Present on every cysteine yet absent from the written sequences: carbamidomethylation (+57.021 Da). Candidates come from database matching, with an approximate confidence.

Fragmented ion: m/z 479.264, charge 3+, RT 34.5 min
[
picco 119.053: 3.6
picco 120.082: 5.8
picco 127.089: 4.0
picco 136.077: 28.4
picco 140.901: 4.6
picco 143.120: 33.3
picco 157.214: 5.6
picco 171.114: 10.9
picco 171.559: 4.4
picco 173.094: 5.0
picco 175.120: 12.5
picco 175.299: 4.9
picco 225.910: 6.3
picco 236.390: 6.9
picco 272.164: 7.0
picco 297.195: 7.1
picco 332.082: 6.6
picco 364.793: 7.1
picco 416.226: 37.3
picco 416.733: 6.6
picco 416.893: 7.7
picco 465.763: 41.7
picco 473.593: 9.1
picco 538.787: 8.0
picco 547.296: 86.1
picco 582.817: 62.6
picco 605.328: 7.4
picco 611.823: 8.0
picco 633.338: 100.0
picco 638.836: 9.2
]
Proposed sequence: GLTAYVSNEGRIR
Conf.: high, 99%
Modifications: none; Elemental formula: C61H102N20O20; Calculated monoisotopic mass: 1434.7579 Da; Backbone bonds with an ion: 6 of 12; From protein: 5-hydroxytryptamine receptor 3E (HTR3E, A5X5Y0); Protein's organism: Homo sapiens
Interpreted peaks: y1 +R = 175.120, y7^2+ = 416.226, y8^2+ +V = 465.763, y9^2+ +Y = 547.296, y10^2+ +A = 582.817, y11^2+ +T = 633.338, b2 +GL = 171.114, b3 +T = 272.164, b6 +AYV = 605.328, y9-NH3^2+ = 538.787, a2 = 143.120, precursor-NH3^3+ = 473.593, internal TA = 173.094, imm. Y = 136.077

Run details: Source species: Homo sapiens. Proteins were proteolysed with trypsin. These are HCD spectra.